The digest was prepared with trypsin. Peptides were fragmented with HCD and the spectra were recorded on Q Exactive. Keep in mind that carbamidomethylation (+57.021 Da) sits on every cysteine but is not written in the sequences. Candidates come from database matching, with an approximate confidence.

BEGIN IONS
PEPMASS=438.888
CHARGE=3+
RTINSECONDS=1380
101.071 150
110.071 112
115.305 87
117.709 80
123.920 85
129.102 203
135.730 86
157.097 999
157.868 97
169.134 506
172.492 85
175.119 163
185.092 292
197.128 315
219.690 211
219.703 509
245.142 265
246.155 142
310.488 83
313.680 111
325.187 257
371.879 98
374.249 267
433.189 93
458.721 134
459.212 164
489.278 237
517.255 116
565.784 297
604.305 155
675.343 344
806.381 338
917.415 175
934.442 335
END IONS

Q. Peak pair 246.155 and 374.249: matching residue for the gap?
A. The spacing comes out at 128.094. That corresponds to lysine (K), residue mass 128.095.

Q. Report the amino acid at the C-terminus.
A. R (arginine).

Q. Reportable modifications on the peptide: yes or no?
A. Modifications to report: none.

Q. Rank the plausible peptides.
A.
  SPPVQMADDKAR [firm, 99%]

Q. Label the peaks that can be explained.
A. 101.071: Q immonium, 157.097: a2+, 169.134: internal PV-CO, 175.119: y1+, 185.092: b2+, 197.128: internal PV, 245.142: y4++, 246.155: y2+, 325.187: internal PVQ, 374.249: y3+, 458.721: y8-H2O++, 459.212: y8-NH3++, 489.278: y4+, 517.255: y9++, 565.784: y10++, 604.305: y5+, 675.343: y6+, 806.381: y7+, 917.415: y8-NH3+, 934.442: y8+

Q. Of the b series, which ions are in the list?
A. b2.

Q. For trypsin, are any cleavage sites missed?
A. 1 (after K10).